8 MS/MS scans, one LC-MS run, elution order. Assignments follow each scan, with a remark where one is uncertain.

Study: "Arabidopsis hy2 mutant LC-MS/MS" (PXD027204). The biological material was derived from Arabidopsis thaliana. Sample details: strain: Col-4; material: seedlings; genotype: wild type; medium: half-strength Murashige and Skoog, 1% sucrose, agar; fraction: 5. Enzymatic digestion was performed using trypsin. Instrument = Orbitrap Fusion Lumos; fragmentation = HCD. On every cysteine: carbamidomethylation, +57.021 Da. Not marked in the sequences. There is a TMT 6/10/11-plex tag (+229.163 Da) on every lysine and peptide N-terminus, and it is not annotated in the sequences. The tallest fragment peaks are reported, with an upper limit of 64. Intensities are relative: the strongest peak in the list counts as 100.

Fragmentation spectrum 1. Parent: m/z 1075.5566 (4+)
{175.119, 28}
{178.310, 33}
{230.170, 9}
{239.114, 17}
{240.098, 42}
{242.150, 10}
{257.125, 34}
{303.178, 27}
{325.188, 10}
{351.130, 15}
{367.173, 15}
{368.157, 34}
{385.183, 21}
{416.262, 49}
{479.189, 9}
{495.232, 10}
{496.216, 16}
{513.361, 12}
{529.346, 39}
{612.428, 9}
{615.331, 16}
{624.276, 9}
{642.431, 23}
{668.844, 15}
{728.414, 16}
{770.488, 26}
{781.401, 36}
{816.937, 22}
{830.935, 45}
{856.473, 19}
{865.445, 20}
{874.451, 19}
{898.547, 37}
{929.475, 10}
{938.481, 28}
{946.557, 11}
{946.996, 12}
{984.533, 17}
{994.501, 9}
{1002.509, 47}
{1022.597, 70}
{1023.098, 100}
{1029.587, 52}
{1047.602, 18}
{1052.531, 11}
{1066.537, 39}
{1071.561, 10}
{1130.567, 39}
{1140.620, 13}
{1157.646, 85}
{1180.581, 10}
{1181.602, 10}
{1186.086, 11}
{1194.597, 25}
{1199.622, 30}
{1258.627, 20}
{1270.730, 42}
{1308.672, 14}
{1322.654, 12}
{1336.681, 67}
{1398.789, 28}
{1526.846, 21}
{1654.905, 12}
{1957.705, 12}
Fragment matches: {"175.119": "y(1) +R", "303.178": "y(2) +Q", "416.262": "y(3) +L", "529.346": "y(4) +L", "642.431": "y(5) +L", "770.488": "y(6) +Q", "898.547": "y(7) +Q", "1029.587": "y(8) +M", "1157.646": "y(9) +Q", "1270.730": "y(10) +I", "1398.789": "y(11) +Q", "1526.846": "y(12) +Q", "1654.905": "y(13) +Q", "615.331": "b(3) +EQQ", "728.414": "b(4) +L", "856.473": "b(5) +Q", "984.533": "b(6) +Q", "1071.561": "b(7) +S", "1199.622": "b(8) +Q", "1336.681": "b(9) +H", "668.844": "b(9)++", "781.401": "b(11)++ +PQ", "830.935": "b(12)++ +V", "874.451": "b(13)++ +S", "938.481": "b(14)++ +Q", "1002.509": "b(15)++ +Q", "1066.537": "b(16)++ +Q", "1130.567": "b(17)++ +Q", "1194.597": "b(18)++ +Q", "1258.627": "b(19)++ +Q", "1322.654": "b(20)++ +Q", "1140.620": "y(9)-NH3", "1181.602": "b(8)-H2O", "865.445": "b(13)-H2O++", "929.475": "b(14)-H2O++", "1186.086": "b(18)-NH3++", "242.150": "internal-QL", "257.125": "internal-QQ", "325.188": "internal-PQV", "385.183": "internal-QQQ", "230.170": "cleaved tag"}
Rank 1: EQQLQQSQHPQVSQQQQQQQQQQIQMQQLLLQR selected as M+1 [0.95]
Elemental formula: C176[13C]4H298N59[15N]O60S

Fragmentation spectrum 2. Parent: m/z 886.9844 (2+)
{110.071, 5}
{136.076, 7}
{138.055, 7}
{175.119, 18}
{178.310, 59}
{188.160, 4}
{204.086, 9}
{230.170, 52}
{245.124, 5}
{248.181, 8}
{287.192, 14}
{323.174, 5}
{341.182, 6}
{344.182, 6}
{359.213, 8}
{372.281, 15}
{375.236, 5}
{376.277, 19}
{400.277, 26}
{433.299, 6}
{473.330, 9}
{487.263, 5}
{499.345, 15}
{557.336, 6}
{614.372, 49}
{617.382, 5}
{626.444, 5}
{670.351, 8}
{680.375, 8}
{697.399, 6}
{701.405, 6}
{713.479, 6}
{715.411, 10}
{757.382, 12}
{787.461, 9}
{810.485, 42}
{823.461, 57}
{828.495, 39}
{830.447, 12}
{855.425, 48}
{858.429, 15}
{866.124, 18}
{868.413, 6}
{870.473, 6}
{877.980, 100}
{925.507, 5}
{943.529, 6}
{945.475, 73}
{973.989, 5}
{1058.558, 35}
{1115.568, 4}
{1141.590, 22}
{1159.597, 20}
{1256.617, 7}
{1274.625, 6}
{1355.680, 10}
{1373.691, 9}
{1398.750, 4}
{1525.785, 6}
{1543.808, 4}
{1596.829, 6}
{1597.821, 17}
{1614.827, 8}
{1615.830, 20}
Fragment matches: {"175.119": "y(1) +R", "375.236": "y(3) +IS", "715.411": "y(6) +P[Oxidation]LN", "828.495": "y(7) +L", "943.529": "y(8) +D", "1159.597": "y(10) +SE", "1274.625": "y(11) +D", "1373.691": "y(12) +V", "287.192": "b(1) +G", "400.277": "b(2) +I", "499.345": "b(3) +V", "614.372": "b(4) +D", "701.405": "b(5) +S", "830.447": "b(6) +E", "945.475": "b(7) +D", "1058.558": "b(8) +L", "245.124": "y(2)-NH3", "697.399": "y(6)-H2O", "810.485": "y(7)-H2O", "925.507": "y(8)-H2O", "1141.590": "y(10)-H2O", "1256.617": "y(11)-H2O", "1355.680": "y(12)-H2O", "372.281": "a(2)", "877.980": "precursor-H2O++", "341.182": "internal-P[Oxidation]LN", "230.170": "cleaved tag"}
Rank 1: GIVDSEDLP[Oxidation]LNISR [0.70]

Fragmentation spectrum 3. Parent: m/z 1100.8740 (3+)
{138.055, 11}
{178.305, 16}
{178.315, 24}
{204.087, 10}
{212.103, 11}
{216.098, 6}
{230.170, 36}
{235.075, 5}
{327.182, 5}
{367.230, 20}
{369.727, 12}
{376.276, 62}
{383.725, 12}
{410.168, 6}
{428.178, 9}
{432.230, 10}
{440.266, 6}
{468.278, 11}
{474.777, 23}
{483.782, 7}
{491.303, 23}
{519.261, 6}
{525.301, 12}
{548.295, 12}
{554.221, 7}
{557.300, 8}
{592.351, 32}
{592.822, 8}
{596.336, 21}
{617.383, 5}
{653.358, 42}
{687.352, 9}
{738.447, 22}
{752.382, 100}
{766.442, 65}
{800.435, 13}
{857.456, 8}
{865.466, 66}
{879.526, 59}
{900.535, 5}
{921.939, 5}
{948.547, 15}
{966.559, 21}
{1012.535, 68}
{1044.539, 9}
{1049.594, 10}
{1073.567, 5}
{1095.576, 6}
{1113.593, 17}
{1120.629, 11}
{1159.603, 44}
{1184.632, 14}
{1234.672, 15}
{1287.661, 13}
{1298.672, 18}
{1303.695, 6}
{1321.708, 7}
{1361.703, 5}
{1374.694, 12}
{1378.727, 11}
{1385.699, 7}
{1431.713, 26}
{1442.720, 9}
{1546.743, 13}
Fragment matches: {"376.276": "y(1) +K", "491.303": "y(2) +D", "592.351": "y(3) +T", "752.382": "y(4) +C", "865.466": "y(5) +I", "1012.535": "y(6) +F", "1159.603": "y(7) +F", "1287.661": "y(8) +Q", "1374.694": "y(9) +S", "1431.713": "y(10) +G", "1546.743": "y(11) +N[Deamidated]", "367.230": "b(1) +H", "468.278": "b(2) +T", "525.301": "b(3) +G", "596.336": "b(4) +A", "653.358": "b(5) +G", "327.182": "b(5)++", "766.442": "b(6) +I", "383.725": "b(6)++", "879.526": "b(7) +L", "440.266": "b(7)++", "966.559": "b(8) +S", "483.782": "b(8)++", "1113.593": "b(9) +M[Oxidation]", "557.300": "b(9)++", "1184.632": "b(10) +A", "592.822": "b(10)++", "1298.672": "b(11) +N", "1385.699": "b(12) +S", "1442.720": "b(13) +G", "948.547": "b(8)-H2O", "474.777": "b(8)-H2O++", "1049.594": "b(9)-CH4SO", "1095.576": "b(9)-H2O", "548.295": "b(9)-H2O++", "1120.629": "b(10)-CH4SO", "1234.672": "b(11)-CH4SO", "1321.708": "b(12)-CH4SO", "1378.727": "b(13)-CH4SO", "738.447": "a(6)", "212.103": "internal-PN", "216.098": "internal-NT", "235.075": "internal-SM[Oxidation]", "428.178": "internal-PNTN[Deamidated]", "230.170": "cleaved tag"}
Rank 1: HTGAGILSM[Oxidation]ANSGPNTN[Deamidated]GSQFFICTDK [0.90]
Elemental formula: C135[13C]8H224N36[15N]2O47S2; Taxon: Arabidopsis thaliana

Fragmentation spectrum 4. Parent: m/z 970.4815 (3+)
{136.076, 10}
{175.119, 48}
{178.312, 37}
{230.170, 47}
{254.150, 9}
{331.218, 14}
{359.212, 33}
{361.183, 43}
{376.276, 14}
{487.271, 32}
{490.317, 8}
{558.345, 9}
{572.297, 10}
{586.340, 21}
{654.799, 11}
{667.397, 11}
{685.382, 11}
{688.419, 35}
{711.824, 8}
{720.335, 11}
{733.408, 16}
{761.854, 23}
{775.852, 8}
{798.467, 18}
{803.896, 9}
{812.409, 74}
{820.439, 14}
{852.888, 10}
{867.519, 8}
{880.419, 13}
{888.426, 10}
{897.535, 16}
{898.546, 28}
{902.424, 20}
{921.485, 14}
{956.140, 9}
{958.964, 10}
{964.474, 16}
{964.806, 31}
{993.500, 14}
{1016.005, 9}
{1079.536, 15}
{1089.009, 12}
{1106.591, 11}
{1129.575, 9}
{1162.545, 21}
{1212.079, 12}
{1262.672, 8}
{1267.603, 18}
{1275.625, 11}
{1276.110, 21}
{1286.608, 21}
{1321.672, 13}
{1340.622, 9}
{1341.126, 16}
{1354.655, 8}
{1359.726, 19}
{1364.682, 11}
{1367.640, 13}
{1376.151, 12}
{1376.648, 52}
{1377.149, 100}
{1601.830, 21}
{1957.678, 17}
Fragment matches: {"175.119": "y(1) +R", "361.183": "y(3) +GE", "880.419": "y(7)", "993.500": "y(8) +I", "1106.591": "y(9) +L", "1262.672": "y(11) +GV", "1359.726": "y(12) +P", "1601.830": "y(14) +NQ", "1089.009": "y(19)++", "1162.545": "y(20)++ +F", "1212.079": "y(21)++ +V", "1276.110": "y(22)++ +Q", "359.212": "b(1) +E", "487.271": "b(2) +Q", "586.340": "b(3) +V", "733.408": "b(4) +F", "820.439": "b(5) +S", "921.485": "b(6) +T", "1267.603": "y(22)-NH3++", "331.218": "a(1)", "558.345": "a(3)", "964.474": "precursor-H2O+++", "964.806": "precursor-NH3+++", "254.150": "internal-PGV", "136.076": "Y immonium", "230.170": "cleaved tag"}
Rank 1: EQVFSTYSDNQPGVLIQVYEGER and a sodium ion in place of a proton (+21.982 Da), position not fixed by the fragments [0.90]

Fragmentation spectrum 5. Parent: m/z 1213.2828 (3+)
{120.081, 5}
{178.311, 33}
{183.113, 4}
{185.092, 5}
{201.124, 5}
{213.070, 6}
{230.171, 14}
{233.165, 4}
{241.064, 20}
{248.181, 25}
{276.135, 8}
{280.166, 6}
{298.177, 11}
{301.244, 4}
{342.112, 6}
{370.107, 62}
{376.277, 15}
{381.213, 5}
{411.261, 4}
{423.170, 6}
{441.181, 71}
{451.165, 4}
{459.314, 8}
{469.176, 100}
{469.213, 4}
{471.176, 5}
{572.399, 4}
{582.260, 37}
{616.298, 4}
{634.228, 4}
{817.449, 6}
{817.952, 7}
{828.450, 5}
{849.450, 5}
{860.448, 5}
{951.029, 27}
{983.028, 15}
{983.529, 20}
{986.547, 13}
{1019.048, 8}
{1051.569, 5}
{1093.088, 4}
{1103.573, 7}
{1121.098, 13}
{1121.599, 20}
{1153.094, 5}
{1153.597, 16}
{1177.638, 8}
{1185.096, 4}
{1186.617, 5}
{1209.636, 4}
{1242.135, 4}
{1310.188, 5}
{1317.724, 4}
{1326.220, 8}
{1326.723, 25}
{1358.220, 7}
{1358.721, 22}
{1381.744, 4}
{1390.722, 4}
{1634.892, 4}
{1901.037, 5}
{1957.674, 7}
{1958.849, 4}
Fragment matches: {"376.277": "y(1) +K", "1186.617": "y(8)", "860.448": "y(13)++", "616.298": "b(3) +CPE", "828.450": "b(5) +VL", "1103.573": "b(7) +FQ", "1153.094": "b(19)-NH3++", "120.081": "F immonium", "230.171": "cleaved tag", "1153.597": "b(19)-NH3++ isotope"}
Rank 1: CPEVLFQPSLIGM[Oxidation]EAPGIHETTYNSIMK selected as M+1 [0.20]; or CPEVLFQPSLIGMEAPGIHETTYN[Deamidated]SIM[Oxidation]K [0.15]

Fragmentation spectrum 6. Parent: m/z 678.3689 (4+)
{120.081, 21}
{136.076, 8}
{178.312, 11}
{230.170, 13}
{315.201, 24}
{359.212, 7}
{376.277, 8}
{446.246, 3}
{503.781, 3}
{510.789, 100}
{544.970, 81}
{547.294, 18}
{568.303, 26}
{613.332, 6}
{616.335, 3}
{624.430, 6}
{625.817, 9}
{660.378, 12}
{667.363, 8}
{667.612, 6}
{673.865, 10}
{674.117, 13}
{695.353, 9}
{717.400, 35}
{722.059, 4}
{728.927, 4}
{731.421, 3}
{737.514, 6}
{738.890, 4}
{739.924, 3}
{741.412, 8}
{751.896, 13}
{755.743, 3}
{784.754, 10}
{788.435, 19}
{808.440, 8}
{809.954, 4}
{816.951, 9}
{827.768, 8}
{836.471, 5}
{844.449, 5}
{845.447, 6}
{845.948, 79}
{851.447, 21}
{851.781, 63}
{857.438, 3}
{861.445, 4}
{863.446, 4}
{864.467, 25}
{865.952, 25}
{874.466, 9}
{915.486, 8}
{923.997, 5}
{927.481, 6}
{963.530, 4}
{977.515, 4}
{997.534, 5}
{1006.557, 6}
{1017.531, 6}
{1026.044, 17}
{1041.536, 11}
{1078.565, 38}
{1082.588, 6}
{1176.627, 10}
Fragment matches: {"315.201": "y(3)++ +KD[Dehydrated]R", "510.789": "y(6)++ +YVE", "568.303": "y(7)++ +D", "625.817": "y(8)++ +D", "816.951": "y(11)++ +LLR", "544.970": "y(11)+++", "874.466": "y(12)++ +D", "923.997": "y(13)++ +V", "616.335": "y(13)+++", "997.534": "y(14)++ +F", "1026.044": "y(15)++ +G", "1082.588": "y(16)++ +L", "722.059": "y(16)+++", "755.743": "y(17)+++ +T", "1176.627": "y(18)++ +S", "784.754": "y(18)+++", "359.212": "b(1) +E", "446.246": "b(2) +S", "547.294": "b(3) +T", "660.378": "b(4) +L", "717.400": "b(5) +G", "864.467": "b(6) +F", "963.530": "b(7) +V", "1078.565": "b(8) +D", "788.435": "b(12)++", "845.948": "b(13)++ +D", "927.481": "b(14)++ +Y", "1041.536": "b(16)++ +VE", "741.412": "y(4)-NH3", "695.353": "y(9)-NH3++", "751.896": "y(10)-NH3++", "808.440": "y(11)-NH3++", "865.952": "y(12)-NH3++", "915.486": "y(13)-NH3++", "1017.531": "y(15)-NH3++", "836.471": "a(6)", "673.865": "precursor-H2O++++", "674.117": "precursor-NH3++++", "120.081": "F immonium", "136.076": "Y immonium", "230.170": "cleaved tag"}
Rank 1: ESTLGFVDLLRDDYVEKD[Dehydrated]R [0.85]
Elemental formula: C115[13C]8H194N28[15N]2O38; Taxon: Arabidopsis thaliana

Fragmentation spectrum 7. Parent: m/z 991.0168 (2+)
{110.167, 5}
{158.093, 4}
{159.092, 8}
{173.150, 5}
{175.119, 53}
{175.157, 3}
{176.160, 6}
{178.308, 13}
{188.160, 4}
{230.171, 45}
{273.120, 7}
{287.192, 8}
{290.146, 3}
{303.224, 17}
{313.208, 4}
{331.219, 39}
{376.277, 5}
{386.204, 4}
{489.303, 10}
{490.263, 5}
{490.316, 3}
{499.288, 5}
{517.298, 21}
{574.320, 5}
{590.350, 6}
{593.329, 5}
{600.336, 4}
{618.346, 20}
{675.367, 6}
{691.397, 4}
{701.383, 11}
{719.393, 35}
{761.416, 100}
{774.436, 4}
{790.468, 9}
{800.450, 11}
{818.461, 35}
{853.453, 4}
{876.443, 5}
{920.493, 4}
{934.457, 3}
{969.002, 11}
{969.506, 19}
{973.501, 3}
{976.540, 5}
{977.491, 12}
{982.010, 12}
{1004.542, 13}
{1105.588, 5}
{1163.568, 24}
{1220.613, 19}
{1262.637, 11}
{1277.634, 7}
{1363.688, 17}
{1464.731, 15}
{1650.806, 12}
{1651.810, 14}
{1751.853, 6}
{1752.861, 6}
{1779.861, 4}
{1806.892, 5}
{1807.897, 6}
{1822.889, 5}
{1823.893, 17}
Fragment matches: {"175.119": "y(1) +R", "290.146": "y(2) +D", "490.263": "y(4) +SL", "761.416": "y(7) +GLT", "876.443": "y(8) +D", "977.491": "y(9) +T", "1163.568": "y(10) +W", "1262.637": "y(11) +V", "1363.688": "y(12) +T", "1464.731": "y(13) +T", "1650.806": "y(14) +W", "331.219": "b(1) +T", "517.298": "b(2) +W", "618.346": "b(3) +T", "719.393": "b(4) +T", "818.461": "b(5) +V", "1004.542": "b(6) +W", "1105.588": "b(7) +T", "1220.613": "b(8) +D", "1277.634": "b(9) +G", "158.093": "y(1)-NH3", "273.120": "y(2)-NH3", "386.204": "y(3)-NH3", "499.288": "b(2)-H2O", "600.336": "b(3)-H2O", "701.383": "b(4)-H2O", "800.450": "b(5)-H2O", "303.224": "a(1)", "489.303": "a(2)", "590.350": "a(3)", "691.397": "a(4)", "790.468": "a(5)", "976.540": "a(6)", "982.010": "precursor-H2O++", "159.092": "W immonium", "230.171": "cleaved tag", "1651.810": "y(14) isotope"}
Rank 1: TWTTVWTDGLTSLDR [0.99]
Elemental formula: C86[13C]4H138N21[15N]O28; Termini: one end was not made by the enzyme

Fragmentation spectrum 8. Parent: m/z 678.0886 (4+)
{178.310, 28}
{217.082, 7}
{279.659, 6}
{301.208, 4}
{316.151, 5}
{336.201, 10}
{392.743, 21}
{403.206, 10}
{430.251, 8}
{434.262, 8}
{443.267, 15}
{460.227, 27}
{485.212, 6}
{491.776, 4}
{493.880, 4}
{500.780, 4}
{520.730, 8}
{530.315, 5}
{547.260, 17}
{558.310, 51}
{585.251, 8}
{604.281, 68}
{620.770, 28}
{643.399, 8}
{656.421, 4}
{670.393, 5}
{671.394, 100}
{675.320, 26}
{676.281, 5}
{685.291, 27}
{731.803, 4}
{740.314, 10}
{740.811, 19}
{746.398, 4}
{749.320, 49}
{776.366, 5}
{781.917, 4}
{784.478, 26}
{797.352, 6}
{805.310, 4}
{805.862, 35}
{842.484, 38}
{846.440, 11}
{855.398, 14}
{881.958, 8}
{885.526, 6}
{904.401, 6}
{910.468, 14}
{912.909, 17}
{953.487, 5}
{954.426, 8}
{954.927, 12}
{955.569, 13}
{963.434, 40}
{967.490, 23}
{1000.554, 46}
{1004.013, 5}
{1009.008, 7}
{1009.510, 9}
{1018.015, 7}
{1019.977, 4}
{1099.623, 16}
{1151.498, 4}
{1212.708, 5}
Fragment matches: none
Rank 1: unassigned